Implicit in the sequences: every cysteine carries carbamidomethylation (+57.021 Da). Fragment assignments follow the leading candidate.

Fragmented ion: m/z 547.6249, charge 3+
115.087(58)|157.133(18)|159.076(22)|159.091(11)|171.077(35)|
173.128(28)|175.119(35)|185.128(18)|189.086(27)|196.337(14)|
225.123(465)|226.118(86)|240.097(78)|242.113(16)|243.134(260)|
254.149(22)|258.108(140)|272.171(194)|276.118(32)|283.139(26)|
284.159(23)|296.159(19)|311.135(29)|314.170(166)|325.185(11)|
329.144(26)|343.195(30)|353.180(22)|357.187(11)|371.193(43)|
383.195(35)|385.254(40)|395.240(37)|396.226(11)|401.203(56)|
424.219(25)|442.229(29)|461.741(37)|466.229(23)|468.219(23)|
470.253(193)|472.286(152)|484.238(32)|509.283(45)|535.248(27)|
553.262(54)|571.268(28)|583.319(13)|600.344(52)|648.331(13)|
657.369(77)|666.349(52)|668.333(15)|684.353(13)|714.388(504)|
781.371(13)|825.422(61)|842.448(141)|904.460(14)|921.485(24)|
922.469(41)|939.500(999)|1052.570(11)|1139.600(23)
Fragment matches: 175.119 = y1 +R; 272.171 = y2 +P; 385.254 = y3 +I; 472.286 = y4 +S; 600.344 = y5 +Q; 657.369 = y6 +G; 714.388 = y7 +G; 842.448 = y8 +Q; 939.500 = y9 +P; 470.253 = y9(2+); 243.134 = b2 +[+42.0106]-SL; 314.170 = b3 +A; 401.203 = b4 +S; 583.319 = y5-NH3; 825.422 = y8-NH3; 921.485 = y9-H2O; 922.469 = y9-NH3; 461.741 = y9-NH3(2+); 225.123 = b2-H2O; 296.159 = b3-H2O; 383.195 = b4-H2O; 484.238 = b5-H2O; 571.268 = b6-H2O; 684.353 = b7-H2O; 157.133 = LA-CO internal; 159.076 = AS internal; 171.077 = ST-H2O internal; 185.128 = LA internal; 189.086 = ST internal; 226.118 = PQ internal; 258.108 = STS-H2O internal; 276.118 = STS internal; 283.139 = PQG internal; 396.226 = LPQG internal; 468.219 = PQGGQ internal
Peptide: [+42.0106]-SLASTSLPQGGQSIPR
ID confidence: high
Mods: acetylation on the N-terminus | Molecular formula: C69H117N21O25 | Calculated mass: 1639.8529 Da | Mass error: -0.0 ppm | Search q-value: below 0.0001 | From protein: Uncharacterized protein (SMACR_04373, A0A8S8ZHL8) | Location: 2-17 | Order taken from the database: S1-L2, T5-L7

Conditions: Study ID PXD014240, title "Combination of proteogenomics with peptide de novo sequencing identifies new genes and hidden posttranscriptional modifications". Taxon: Sordaria macrospora. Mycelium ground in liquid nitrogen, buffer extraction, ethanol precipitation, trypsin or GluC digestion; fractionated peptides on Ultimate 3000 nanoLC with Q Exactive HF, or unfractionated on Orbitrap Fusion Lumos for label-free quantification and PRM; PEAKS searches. Recorded for this sample: strain: R19027 (wild type); genotype: wild type; genome: PRJNA391581; material: mycelium; time: 7 days; medium: BMM liquid medium; method: trypsin digestion, pH 8. The peptides result from digestion with trypsin.